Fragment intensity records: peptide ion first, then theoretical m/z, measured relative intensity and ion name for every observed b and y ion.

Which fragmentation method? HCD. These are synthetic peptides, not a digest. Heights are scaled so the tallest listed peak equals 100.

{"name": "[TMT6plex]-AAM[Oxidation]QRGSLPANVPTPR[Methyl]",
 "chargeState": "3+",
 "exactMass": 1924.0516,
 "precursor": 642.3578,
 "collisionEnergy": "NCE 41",
 "msms": [[189.135, 29, "y1"], [242.648, 2, "y4++"], [286.187, 28, "y2"], [301.207, 30, "b1"], [372.244, 30, "b2"], [402.223, 3, "b5++"], [433.248, 18, "y8++"], [484.288, 47, "y4"], [519.280, 11, "b3"], [530.792, 15, "b8++"], [583.356, 12, "y5"], [614.837, 11, "b10++"], [639.867, 100, "y12++"], [671.859, 35, "b11++"], [697.399, 16, "y6"], [703.897, 27, "y13++"], [721.393, 6, "b12++"], [768.436, 14, "y7"], [865.489, 75, "y8"], [978.573, 11, "y9"], [1065.605, 8, "y10"], [1122.627, 23, "y11"], [1278.728, 5, "y12"]]}

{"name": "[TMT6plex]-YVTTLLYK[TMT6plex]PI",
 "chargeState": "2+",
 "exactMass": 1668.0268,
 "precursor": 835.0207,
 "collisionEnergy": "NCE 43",
 "msms": [[229.155, 9, "y2"], [393.234, 100, "b1"], [492.302, 48, "b2"], [586.413, 18, "y3"], [593.350, 32, "b3"], [694.397, 47, "b4"], [720.947, 13, "b8++"], [749.476, 10, "y4"], [807.481, 44, "b5"], [862.560, 6, "y5"], [920.565, 31, "b6"], [975.644, 2, "y6"], [1076.692, 1, "y7"], [1083.629, 9, "b7"], [1177.739, 2, "y8"]]}

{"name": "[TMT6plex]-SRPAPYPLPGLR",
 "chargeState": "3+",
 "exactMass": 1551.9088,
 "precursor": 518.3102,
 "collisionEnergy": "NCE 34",
 "msms": [[175.119, 63, "y1"], [221.642, 7, "y4++"], [237.155, 19, "b2++"], [285.682, 2, "b3++"], [321.200, 30, "b4++"], [326.711, 11, "y6++"], [369.727, 14, "b5++"], [408.242, 2, "y7++"], [442.277, 70, "y4"], [451.258, 58, "b6++"], [456.769, 6, "y8++"], [473.303, 8, "b2"], [499.785, 39, "b7++"], [540.814, 3, "y10++"], [555.361, 11, "y5"], [556.327, 86, "b8++"], [604.853, 5, "b9++"], [633.364, 72, "b10++"], [641.393, 4, "b4"], [652.414, 100, "y6"], [689.906, 33, "b11++"], [815.477, 9, "y7"], [901.509, 6, "b6"], [912.530, 20, "y8"], [1080.620, 11, "y10"], [1111.646, 4, "b8"]]}

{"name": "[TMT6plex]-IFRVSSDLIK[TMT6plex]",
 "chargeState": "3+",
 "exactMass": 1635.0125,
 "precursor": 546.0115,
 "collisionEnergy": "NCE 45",
 "msms": [[323.716, 18, "b3++"], [343.254, 45, "b1"], [373.250, 1, "b4++"], [376.276, 92, "y1"], [416.766, 3, "b5++"], [460.282, 3, "b6++"], [489.360, 46, "y2"], [490.323, 20, "b2"], [517.795, 100, "b7++"], [573.856, 3, "y8++"], [574.337, 8, "b8++"], [602.444, 30, "y3"], [630.879, 2, "b9++"], [646.424, 3, "b3"], [647.390, 5, "y9++"], [717.471, 8, "y4"], [804.503, 8, "y5"], [891.535, 11, "y6"], [919.556, 2, "b6"], [990.603, 5, "y7"], [1034.583, 36, "b7"], [1147.667, 5, "b8"], [1260.751, 1, "b9"]]}

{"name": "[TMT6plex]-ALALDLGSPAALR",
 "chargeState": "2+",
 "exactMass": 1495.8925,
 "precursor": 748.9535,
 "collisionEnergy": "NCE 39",
 "msms": [[175.119, 50, "y1"], [288.203, 4, "y2"], [301.207, 79, "b1"], [359.240, 4, "y3"], [414.291, 56, "b2"], [430.277, 2, "y4"], [485.328, 52, "b3"], [527.330, 17, "y5"], [598.413, 19, "b4"], [614.362, 6, "y6"], [671.383, 18, "y7"], [713.440, 85, "b5"], [784.468, 100, "y8"], [826.524, 13, "b6"], [883.545, 16, "b7"], [899.495, 22, "y9"], [970.577, 24, "b8"], [1012.579, 16, "y10"], [1083.616, 29, "y11"], [1138.667, 5, "b10"], [1196.700, 22, "y12"], [1209.704, 5, "b11"], [1322.788, 5, "b12"]]}

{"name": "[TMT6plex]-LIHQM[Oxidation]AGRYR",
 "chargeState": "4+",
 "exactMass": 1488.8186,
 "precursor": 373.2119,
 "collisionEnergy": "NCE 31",
 "msms": [[175.119, 15, "y1"], [276.156, 4, "y4++"], [297.202, 14, "b3++"], [311.675, 21, "y5++"], [338.182, 10, "y2"], [343.254, 84, "b1"], [345.503, 4, "y8+++"], [361.232, 10, "b4++"], [385.192, 4, "y6++"], [434.749, 2, "b5++"], [449.222, 10, "y7++"], [456.338, 100, "b2"], [517.751, 3, "y8++"], [593.397, 18, "b3"], [622.342, 3, "y5"]]}

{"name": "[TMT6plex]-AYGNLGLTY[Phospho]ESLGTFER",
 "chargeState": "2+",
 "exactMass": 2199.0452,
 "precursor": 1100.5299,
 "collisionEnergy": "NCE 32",
 "msms": [[175.119, 76, "y1"], [301.207, 100, "b1"], [304.162, 14, "y2"], [451.230, 23, "y3"], [464.271, 66, "b2"], [521.292, 30, "b3"], [552.278, 16, "y4"], [609.299, 43, "y5"], [635.335, 86, "b4"], [722.383, 17, "y6"], [748.419, 67, "b5"], [805.441, 46, "b6"], [809.415, 51, "y7"], [918.525, 45, "b7"], [938.458, 13, "y8"], [1019.572, 29, "b8"], [1181.487, 12, "y9"], [1262.602, 9, "b9"], [1282.535, 23, "y10"], [1391.645, 19, "b10"], [1395.619, 16, "y11"], [1452.641, 52, "y12"], [1565.725, 14, "y13"], [1591.761, 6, "b12"], [1648.782, 7, "b13"], [1679.768, 8, "y14"], [1736.789, 16, "y15"]]}

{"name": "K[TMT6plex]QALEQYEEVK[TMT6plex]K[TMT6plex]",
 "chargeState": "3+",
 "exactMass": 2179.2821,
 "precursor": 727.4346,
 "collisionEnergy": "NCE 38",
 "msms": [[243.666, 10, "b2++"], [279.184, 20, "b3++"], [367.270, 21, "y2++"], [376.276, 100, "y1"], [400.247, 11, "b5++"], [416.805, 40, "y3++"], [481.326, 47, "y4++"], [486.324, 92, "b2"], [545.847, 34, "y5++"], [557.361, 95, "b3"], [627.379, 21, "y6++"], [670.445, 45, "b4"], [691.408, 37, "y7++"], [733.534, 51, "y2"], [755.930, 17, "y8++"], [799.488, 70, "b5"], [832.602, 36, "y3"], [847.990, 23, "y10++"], [903.014, 31, "b11++"], [912.019, 26, "y11++"], [927.546, 43, "b6"], [961.645, 35, "y4"], [1090.687, 41, "y5"], [1219.652, 11, "b8"], [1253.751, 27, "y6"], [1348.695, 18, "b9"]]}

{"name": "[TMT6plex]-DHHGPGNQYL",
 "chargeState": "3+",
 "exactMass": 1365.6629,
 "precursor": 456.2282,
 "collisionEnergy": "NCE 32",
 "msms": [[132.102, 22, "y1"], [295.165, 10, "y2"], [310.161, 4, "b3++"], [338.672, 12, "b4++"], [345.197, 19, "b1"], [387.198, 3, "b5++"], [415.709, 14, "b6++"], [472.730, 82, "b7++"], [482.256, 29, "b2"], [536.760, 100, "b8++"], [537.267, 54, "y4"], [618.291, 5, "b9++"], [619.315, 22, "b3"], [676.336, 14, "b4"], [944.454, 2, "b7"]]}